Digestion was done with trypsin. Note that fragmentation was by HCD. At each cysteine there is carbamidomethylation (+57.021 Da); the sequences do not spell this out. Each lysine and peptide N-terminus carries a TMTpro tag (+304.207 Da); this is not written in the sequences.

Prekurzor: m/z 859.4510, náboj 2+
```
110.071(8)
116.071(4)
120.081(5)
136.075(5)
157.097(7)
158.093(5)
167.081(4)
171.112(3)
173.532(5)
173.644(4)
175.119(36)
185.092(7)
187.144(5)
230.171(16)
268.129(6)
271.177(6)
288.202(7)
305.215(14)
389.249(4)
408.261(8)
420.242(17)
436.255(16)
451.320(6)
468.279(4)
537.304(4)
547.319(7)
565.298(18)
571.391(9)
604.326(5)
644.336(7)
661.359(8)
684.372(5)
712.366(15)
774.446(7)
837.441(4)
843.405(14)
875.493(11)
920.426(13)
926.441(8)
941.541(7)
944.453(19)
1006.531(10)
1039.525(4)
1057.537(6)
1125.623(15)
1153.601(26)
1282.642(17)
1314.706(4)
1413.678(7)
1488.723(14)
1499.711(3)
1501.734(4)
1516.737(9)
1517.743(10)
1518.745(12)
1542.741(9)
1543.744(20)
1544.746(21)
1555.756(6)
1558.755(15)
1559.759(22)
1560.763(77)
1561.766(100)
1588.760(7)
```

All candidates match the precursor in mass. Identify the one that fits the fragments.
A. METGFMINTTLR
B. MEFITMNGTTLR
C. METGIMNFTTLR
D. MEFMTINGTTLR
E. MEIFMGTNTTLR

D (MEFMTINGTTLR).

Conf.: high, 99%
What each peak is: imm. F at 120.081, y1-17 at 158.093, y1 at 175.119, y2-17 at 271.177, y2 at 288.202, whole tag at 305.215, y3 at 389.249, a1 at 408.261, b1 at 436.255, a2 at 537.304, y5 at 547.319, b2 at 565.298, y6-17 at 644.336, y6 at 661.359, a3 at 684.372, b3 at 712.366, y7 at 774.446, b4 at 843.405, y8 at 875.493, b5-18 at 926.441, b5 at 944.453, y9 at 1006.531, b6-18 at 1039.525, b6 at 1057.537, y10 at 1153.601, y11 at 1282.642, b10-17 at 1413.678